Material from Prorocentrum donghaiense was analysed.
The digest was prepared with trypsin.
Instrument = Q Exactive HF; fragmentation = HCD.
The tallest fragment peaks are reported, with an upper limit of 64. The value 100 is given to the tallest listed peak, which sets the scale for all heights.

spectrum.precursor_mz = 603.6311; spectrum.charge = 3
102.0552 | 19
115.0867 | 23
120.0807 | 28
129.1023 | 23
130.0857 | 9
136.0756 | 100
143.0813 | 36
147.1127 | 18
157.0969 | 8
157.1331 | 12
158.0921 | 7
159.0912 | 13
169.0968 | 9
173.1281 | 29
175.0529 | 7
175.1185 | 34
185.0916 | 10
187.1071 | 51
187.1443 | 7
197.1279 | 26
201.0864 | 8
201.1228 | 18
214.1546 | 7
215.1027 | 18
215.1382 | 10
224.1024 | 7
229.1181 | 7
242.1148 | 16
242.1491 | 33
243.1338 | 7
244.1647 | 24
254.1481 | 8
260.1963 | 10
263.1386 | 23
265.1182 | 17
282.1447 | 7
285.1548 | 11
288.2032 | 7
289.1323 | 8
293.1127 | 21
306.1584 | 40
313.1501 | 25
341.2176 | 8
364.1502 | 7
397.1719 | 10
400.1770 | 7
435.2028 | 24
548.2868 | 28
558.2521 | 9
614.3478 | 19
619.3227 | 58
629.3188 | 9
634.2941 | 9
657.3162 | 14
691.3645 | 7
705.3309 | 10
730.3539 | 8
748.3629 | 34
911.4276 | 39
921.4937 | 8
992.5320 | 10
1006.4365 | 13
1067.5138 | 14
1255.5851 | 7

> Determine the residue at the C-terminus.
R, arginine.

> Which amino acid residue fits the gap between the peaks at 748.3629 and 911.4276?
Observed 163.0647, residue mass 163.0633, matched to tyrosine (Y).

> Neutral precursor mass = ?
1807.871 Da = 3 × (m/z − 1.00728).

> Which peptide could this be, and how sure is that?
AAVPSGASTGVYEALEMR (99%)

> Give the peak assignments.
136.0756 Imm-Y, 619.3227 y5, 306.1584 y2, 911.4276 y7, 143.0813 b2, 175.1185 y1, 748.3629 y6, 242.1491 b3, 548.2868 y4, 197.1279 int. VP, 313.1501 int. PSGA, 435.2028 y3, 263.1386 int. VY, 115.0867 a2, 129.1023 int. GV-CO, 293.1127 int. YE, 102.0552 Imm-E, 265.1182 int. YE-CO, 242.1148 int. PSG, 1067.5138 y9, 215.1382 int. LE-CO, 185.0916 int. PS, 289.1323 y2-NH3, 730.3539 y6-H2O, 157.0969 int. GV, 201.0864 int. EA, 158.0921 y1-NH3, 214.1546 a3, 1255.5851 y11, 243.1338 int. LE, 364.1502 int. YEA, 224.1024 int. PSG-H2O

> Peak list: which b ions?
b2 and b3.